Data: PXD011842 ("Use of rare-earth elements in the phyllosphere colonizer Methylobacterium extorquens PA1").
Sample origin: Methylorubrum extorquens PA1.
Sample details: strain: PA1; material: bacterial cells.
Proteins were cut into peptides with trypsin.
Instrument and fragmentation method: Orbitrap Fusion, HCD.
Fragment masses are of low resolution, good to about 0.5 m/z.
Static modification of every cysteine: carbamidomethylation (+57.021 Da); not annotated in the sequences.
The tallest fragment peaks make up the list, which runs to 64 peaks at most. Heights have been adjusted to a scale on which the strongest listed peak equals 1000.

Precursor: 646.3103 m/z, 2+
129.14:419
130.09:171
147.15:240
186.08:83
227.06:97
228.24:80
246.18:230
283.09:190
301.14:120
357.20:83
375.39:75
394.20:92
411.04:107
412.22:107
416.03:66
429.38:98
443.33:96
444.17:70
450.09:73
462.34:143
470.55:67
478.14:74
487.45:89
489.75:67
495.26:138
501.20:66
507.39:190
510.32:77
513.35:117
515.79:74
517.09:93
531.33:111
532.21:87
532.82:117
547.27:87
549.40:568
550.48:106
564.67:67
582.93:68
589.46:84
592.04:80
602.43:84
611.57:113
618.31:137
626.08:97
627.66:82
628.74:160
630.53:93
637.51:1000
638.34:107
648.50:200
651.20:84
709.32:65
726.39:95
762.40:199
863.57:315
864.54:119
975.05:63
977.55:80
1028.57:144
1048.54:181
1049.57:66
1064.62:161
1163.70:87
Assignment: QDGQTNVSSEVK
Posterior probability: 99%
Other candidates: none
Elemental formula: C51H86N16O23
Calculated mass: 1290.6052 Da
Share of listed intensity explained: 54%
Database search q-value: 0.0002
Identified fragments: 129.14 = y1-H2O | 147.15 = y1 | 227.06 = b2-NH3 | 246.18 = y2 | 283.09 = b3-H2O | 301.14 = b3 | 357.20 = y3-H2O | 375.39 = y3 | 462.34 = y4 | 515.79 = y10-H2O²⁺ | 531.33 = y5-H2O | 549.40 = y5 | 550.48 = y5 13C | 637.51 = prec-H2O²⁺ | 648.50 = y6 | 726.39 = b7-NH3 | 762.40 = y7 | 863.57 = y8 | 864.54 = y8 13C | 1048.54 = y10 | 1049.57 = y10 13C | 1163.70 = y11